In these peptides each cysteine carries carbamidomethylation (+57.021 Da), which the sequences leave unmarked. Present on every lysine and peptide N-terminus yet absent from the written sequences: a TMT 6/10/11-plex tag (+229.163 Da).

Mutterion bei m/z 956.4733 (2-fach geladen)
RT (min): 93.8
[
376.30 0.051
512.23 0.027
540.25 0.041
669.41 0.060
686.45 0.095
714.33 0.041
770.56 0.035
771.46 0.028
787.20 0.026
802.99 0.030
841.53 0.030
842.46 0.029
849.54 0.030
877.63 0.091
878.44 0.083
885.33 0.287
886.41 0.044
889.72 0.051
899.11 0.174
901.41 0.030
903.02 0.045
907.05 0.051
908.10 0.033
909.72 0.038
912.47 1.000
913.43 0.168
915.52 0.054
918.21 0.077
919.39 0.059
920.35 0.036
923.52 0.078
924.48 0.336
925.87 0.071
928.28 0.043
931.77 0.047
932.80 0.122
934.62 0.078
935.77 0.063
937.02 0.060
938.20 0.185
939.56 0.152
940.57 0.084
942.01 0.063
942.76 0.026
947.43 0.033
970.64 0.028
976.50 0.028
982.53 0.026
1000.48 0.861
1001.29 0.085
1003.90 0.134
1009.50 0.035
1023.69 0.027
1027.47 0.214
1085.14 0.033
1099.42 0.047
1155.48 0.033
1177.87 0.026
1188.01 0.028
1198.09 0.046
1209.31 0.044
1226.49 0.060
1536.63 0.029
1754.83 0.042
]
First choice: YFETDDPEFYK
Reliability: near certain
Modified residues: only the fixed ones
Chemical formula: C85[13C]8H128N14[15N]2O27
Theoretical neutral mass: 1910.9344 Da
Mass error: -1.2 ppm
Cleavages seen: 6 of 10
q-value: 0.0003
From protein: Apoptosis-resistant E3 ubiquitin protein ligase 1 (AREL1, O15033)
Position in protein: 597-607
Taxon: Homo sapiens
Observed mass: 1910.932 Da
Residues the ladder does not order: Y1-F2, E3-T4, P7-E8, F9-Y10
Peak labels: 376.30 y1, 512.23 a2, 540.25 b2, 686.45 y3, 770.56 b4, 885.33 b5, 886.41 b5 M+1, 912.47 y5, 913.43 y5 M+1, 947.43 p-H2O^2, 982.53 b6-H2O, 1000.48 b6, 1001.29 b6 M+1, 1009.50 y6-H2O, 1027.47 y6, 1536.63 b10

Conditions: The sample was sourced from Homo sapiens. Conditions of this sample: fraction: 18. The peptides come from proteins digested with trypsin. Data were collected with CID fragmentation on Orbitrap Fusion Lumos. Fragments were measured at unit resolution, so match them within 0.5 m/z.